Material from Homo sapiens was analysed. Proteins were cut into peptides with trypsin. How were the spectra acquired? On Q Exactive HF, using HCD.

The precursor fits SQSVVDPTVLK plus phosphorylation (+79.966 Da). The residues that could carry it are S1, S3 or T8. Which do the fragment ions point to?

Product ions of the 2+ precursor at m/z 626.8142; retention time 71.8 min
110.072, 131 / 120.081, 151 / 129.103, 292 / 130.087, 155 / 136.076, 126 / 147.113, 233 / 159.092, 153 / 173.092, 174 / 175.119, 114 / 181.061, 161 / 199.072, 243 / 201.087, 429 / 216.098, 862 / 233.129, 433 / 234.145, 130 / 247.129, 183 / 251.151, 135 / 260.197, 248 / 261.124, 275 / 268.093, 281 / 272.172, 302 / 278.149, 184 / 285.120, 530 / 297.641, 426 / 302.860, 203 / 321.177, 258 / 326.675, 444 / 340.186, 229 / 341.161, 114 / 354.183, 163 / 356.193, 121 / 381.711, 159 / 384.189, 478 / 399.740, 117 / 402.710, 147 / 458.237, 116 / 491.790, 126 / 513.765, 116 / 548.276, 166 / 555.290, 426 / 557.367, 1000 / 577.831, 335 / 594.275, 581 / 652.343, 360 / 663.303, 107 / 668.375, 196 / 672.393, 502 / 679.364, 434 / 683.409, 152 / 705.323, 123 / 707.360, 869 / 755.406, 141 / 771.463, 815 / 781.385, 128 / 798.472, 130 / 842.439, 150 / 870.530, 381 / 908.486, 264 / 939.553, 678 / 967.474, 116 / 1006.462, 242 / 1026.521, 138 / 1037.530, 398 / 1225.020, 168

Site assignment: S3 (SQS(ph)VVDPTVLK). A fit to b2 at 216.098 and y9 at 1037.530 is obtained with S3 and not with S1. ion(s): y5 at 557.367, y6 at 672.393 and y7 at 771.463 | fits: S3 | does not fit: T8.

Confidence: very strong, 99%
Explained peaks:
m/z 129.103: y1-H2O
m/z 130.087: y1-NH3
m/z 147.113: y1
m/z 199.072: b2-NH3
m/z 216.098: b2
m/z 260.197: y2
m/z 285.120: b3-H3PO4
m/z 384.189: b4-H3PO4
m/z 557.367: y5
m/z 577.831: precursor-H3PO4²⁺
m/z 672.393: y6
m/z 771.463: y7
m/z 870.530: y8
m/z 939.553: y9-H3PO4
m/z 1037.530: y9